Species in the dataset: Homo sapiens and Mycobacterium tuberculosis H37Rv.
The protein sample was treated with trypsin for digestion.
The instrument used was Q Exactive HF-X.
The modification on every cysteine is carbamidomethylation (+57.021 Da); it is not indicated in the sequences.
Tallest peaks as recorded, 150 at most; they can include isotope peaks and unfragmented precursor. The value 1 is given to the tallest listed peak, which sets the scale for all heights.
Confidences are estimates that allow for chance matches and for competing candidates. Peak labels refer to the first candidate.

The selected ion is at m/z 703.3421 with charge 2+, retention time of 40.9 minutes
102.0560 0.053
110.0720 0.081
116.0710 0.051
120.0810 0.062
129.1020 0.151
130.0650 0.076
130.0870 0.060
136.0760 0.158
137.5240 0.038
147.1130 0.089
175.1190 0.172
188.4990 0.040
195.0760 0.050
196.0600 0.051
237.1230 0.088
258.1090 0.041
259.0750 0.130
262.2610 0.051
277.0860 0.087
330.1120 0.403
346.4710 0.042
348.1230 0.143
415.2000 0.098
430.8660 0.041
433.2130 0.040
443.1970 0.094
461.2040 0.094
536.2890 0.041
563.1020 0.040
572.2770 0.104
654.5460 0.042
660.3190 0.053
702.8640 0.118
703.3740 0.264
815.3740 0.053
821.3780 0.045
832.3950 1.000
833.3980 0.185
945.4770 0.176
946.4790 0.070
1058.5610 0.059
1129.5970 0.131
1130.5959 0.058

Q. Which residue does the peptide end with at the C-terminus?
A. The residue is arginine (R).

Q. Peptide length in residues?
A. A total of 12 residues.

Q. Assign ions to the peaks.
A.
175.1190	y1
572.2770	y5
832.3950	y7
945.4770	y8
1058.5610	y9
1129.5970	y10
277.0860	b2
348.1230	b3
461.2040	b4
815.3740	y7-NH3
259.0750	b2-H2O
330.1120	b3-H2O
443.1970	b4-H2O
102.0560	a1
433.2130	a4
415.2000	PYPG internal
136.0760	Y immonium
833.3980	y7 isotope
946.4790	y8 isotope
1130.5959	y10 isotope

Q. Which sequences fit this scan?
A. EM(+15.99)ALLPYPGQDR - 99%

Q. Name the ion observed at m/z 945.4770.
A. The ion y8 accounts for m/z 945.4770: the last 8 residues (LPYPGQDR), charge 1+.

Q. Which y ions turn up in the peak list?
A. y1, y5, y7, y8, y9 and y10.